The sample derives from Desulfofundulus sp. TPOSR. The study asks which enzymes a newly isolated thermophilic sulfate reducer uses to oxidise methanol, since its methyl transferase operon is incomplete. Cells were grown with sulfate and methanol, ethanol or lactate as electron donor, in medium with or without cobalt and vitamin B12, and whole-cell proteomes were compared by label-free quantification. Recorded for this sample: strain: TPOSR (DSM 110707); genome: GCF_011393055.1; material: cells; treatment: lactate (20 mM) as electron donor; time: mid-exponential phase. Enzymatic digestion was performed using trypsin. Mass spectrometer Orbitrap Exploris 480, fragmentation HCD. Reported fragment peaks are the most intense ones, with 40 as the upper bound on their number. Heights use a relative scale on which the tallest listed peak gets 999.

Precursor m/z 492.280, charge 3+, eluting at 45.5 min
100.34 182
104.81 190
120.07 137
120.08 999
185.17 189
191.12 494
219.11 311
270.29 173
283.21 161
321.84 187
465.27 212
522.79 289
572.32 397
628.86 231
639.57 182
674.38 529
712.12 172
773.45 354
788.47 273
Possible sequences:
1. FALVDGVVSFHRK: very strong
Elemental formula: C69H107N19O17 | Bond coverage: 6 of 12 | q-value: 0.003 | Specificity: one end was not made by the enzyme
Peak assignments:
100.34 182 unassigned
104.81 190 unassigned
120.07 137 unassigned
120.08 999 Imm-F
185.17 189 unassigned
191.12 494 a2
219.11 311 b2
270.29 173 unassigned
283.21 161 unassigned
321.84 187 unassigned
465.27 212 y8++
522.79 289 y9++
572.32 397 y10++
628.86 231 y11++
639.57 182 unassigned
674.38 529 y5
712.12 172 unassigned
773.45 354 y6
788.47 273 unassigned